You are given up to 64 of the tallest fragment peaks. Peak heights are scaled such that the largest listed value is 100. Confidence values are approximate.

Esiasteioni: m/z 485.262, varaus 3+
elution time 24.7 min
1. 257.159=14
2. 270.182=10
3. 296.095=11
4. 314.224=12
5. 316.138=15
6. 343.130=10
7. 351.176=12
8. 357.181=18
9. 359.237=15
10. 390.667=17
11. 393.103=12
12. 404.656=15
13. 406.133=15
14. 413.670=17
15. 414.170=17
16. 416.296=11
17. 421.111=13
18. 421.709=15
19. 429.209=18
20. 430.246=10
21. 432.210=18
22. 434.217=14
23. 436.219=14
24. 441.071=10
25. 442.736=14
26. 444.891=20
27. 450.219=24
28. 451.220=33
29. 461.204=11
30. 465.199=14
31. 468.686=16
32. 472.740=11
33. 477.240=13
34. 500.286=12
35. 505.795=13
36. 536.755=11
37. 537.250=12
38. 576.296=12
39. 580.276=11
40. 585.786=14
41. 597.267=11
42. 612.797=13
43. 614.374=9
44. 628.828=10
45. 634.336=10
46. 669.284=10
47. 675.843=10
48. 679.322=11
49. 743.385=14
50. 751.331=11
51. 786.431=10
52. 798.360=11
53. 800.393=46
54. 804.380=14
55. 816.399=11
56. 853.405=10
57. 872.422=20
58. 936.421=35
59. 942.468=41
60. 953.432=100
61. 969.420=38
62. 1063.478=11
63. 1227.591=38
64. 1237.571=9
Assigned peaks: y4 at 450.219 | y8 at 800.393 | y9(2+) at 436.219 | y10 at 942.468 | y12(2+) at 585.786 | y13 at 1227.591 | y4-H2O at 432.210 | y9-H2O at 853.405
Peptide candidates:
1. LIGVEAAGHGVSTDK	fairly confident
Modifications: none | Calculated monoisotopic mass: 1452.7573 Da | Bond coverage: 6 of 14 | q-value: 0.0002

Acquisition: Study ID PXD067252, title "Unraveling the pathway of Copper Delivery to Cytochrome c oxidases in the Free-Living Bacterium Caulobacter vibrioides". The sample was obtained from Caulobacter vibrioides NA1000. Sample conditions: strain: NA1000; material: whole cells. Protease used: trypsin. What were the spectra measured on? timsTOF Pro.